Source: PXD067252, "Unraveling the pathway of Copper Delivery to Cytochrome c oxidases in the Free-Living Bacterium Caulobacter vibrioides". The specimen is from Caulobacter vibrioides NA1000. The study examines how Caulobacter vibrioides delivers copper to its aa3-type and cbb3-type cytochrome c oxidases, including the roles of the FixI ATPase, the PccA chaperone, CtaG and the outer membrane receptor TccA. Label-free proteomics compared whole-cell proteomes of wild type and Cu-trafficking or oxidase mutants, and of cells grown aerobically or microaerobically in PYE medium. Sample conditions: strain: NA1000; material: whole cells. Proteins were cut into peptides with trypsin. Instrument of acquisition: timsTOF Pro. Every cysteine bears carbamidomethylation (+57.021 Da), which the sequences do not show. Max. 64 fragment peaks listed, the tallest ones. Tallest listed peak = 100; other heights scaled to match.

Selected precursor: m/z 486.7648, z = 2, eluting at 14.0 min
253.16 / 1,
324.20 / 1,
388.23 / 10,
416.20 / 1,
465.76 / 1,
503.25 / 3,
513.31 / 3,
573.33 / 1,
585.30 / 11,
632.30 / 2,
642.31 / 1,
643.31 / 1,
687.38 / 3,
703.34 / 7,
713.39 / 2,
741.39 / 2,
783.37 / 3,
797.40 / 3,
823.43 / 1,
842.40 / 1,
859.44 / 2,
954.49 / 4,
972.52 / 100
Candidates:
1. LRAEDGVGR: confident, 99%
Mods: none | Chemical formula: C39H69N15O14 | Theoretical neutral mass: 971.5148 Da | Backbone bonds with an ion: 7 of 8 | Source protein: Protein-L-isoaspartate O-methyltransferase (CCNA_01378, A0A0H3C774) | Location: 160-168 | Protein's organism: Caulobacter vibrioides | Residues whose order the peaks leave open: G8-R9
Ion assignments:
324.20 b3-17
388.23 y4
503.25 y5
585.30 b5
632.30 y6
642.31 b6
703.34 y7
713.39 a7
741.39 b7
842.40 y8-17
859.44 y8
972.52 p